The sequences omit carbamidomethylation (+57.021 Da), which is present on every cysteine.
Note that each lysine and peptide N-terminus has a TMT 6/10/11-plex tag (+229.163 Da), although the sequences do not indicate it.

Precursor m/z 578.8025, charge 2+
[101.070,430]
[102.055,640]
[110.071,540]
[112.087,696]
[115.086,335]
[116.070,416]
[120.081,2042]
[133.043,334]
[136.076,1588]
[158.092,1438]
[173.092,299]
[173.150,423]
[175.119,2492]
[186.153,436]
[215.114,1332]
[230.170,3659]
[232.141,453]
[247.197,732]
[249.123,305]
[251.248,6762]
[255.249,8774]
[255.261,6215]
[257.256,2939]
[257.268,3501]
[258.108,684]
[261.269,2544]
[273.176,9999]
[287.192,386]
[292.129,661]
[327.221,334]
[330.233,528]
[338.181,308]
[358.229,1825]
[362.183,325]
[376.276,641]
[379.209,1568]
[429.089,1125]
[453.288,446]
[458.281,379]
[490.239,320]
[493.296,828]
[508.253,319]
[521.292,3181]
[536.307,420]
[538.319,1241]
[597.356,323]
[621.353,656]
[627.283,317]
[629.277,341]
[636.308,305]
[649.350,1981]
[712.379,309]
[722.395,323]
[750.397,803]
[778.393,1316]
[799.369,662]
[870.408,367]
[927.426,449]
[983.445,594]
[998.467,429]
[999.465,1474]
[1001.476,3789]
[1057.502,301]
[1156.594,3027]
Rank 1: GAYQEFGR - 0.99
Bonds covered: 7 of 7 | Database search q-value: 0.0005 | Protein match: Galactokinase (A0A3Q2GA27) | Position in protein: 299-306 | Taxon: Cyprinodon variegatus | Precursor neutral mass: 1155.590 Da | Order not shown by the fragments: none
Identified fragments:
ion	m/z
immonium Q	101.07
immonium E	102.06
immonium R-NH3	112.09
immonium F	120.08
immonium Y	136.08
y1-NH3	158.09
y1	175.12
y2-NH3	215.11
cleaved tag	230.17
y2	232.14
b1	287.19
a2	330.23
b2	358.23
y3-NH3	362.18
y3	379.21
y4-H2O	490.24
a3	493.30
y4	508.25
b3	521.29
a4	621.35
y5	636.31
b4	649.35
a5	750.40
b5	778.39
y6	799.37
y7	870.41
parent	1156.59

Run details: Material from Cyprinodon variegatus was analysed. Conditions of this sample: run type: fraction series; material: liver; sex: male; TMT mix: 5 ethinyl estradiol 100 ng/L pools and 5 solvent control (DMSO) pools; time: 7 days exposure. The proteins had been digested by trypsin. For these measurements the instrument was LTQ Orbitrap Elite.